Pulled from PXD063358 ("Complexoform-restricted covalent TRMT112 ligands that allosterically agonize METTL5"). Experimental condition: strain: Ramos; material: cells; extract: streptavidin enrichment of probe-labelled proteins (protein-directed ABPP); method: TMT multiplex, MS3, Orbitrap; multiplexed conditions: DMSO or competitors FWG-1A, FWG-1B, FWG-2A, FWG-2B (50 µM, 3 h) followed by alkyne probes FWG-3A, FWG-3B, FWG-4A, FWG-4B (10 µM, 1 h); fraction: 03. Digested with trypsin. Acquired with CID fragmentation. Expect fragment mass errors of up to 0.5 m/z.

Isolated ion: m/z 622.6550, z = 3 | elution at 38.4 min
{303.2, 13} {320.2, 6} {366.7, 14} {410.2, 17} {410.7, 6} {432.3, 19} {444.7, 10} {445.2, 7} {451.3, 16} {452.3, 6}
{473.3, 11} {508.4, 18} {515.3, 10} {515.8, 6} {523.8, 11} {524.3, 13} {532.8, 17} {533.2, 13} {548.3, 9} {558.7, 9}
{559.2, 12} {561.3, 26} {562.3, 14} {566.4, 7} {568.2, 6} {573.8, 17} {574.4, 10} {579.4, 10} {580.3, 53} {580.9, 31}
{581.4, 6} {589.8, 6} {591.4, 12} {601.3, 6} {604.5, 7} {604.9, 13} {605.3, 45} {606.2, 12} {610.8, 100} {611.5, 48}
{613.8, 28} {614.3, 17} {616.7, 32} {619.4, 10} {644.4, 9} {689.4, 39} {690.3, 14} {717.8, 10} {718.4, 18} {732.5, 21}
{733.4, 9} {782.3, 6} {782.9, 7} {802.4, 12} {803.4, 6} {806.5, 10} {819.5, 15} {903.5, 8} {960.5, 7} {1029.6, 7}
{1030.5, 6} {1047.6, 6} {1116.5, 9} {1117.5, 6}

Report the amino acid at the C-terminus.
Arginine (R).

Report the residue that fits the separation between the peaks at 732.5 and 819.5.
The gap is 87.0, which matches serine (S), residue mass 87.0.

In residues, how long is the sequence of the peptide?
14 residues.

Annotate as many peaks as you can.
{"b_9-H2O++": 580.3, "y_5": 689.4, "p-H2O+++": 616.7, "y_4": 561.3, "b_4": 732.5, "y_3": 432.3, "b_8++": 532.8, "b_5": 819.5, "y_5 isotope": 690.3, "y_2": 303.2, "y_6": 802.4, "a_3": 591.4, "b_7-H2O++": 473.3, "b_3": 619.4, "b_11++": 717.8, "b_2": 548.3, "b_10-H2O++": 644.4, "y_10-H2O": 1116.5, "b_4 isotope": 733.4, "y_7": 903.5, "y_8": 960.5, "y_9-H2O": 1029.6, "y_10-H2O isotope": 1117.5, "b_3-H2O": 601.3, "y_6 isotope": 803.4, "b_12++": 782.3, "y_9": 1047.6}

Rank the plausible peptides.
#1 [TMTpro]-ENALSSGTLQEEQR, firm, 99%